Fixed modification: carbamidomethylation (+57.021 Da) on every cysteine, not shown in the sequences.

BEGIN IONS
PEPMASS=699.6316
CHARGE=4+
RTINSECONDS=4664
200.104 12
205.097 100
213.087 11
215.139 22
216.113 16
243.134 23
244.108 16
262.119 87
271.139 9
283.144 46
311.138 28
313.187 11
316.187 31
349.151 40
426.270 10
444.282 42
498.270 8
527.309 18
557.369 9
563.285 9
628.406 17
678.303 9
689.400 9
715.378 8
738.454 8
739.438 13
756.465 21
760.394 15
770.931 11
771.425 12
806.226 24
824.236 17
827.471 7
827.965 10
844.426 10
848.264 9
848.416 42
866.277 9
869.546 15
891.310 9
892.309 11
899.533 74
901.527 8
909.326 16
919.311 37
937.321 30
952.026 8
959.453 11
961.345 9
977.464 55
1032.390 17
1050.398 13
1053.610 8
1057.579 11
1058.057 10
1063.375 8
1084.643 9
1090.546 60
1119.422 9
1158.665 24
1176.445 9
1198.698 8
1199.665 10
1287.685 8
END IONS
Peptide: AQAAGVIAPDFTLNDINGKPLSLSNLR, 0.90
Modified residues: none | Elemental formula: C123H203N35O39 | Calculated monoisotopic mass: 2794.4977 Da | Precursor mass error: -0.2 ppm | Cleavages seen: 10 of 26 | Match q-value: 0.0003 | Protein match: Putative alkyl hydroperoxide reductase/ Thiol specific antioxidant/ Mal allergen (PBR_1814, D8DUR3) | Measured neutral mass: 2794.497 Da
Fragment assignments: 689.400 = y6+; 899.533 = y8+; 1084.643 = y10+; 1198.698 = y11+; 770.931 = y14++; 827.471 = y15++; 1057.579 = y19++; 200.104 = b2+; 271.139 = b3+; 498.270 = b6+

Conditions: The sample is from Segatella baroniae B14. Conditions of this sample: strain: B14; material: cells; medium: M2-B. Proteolysis was carried out with trypsin. The spectra come from Q Exactive HF, and fragmentation was by HCD.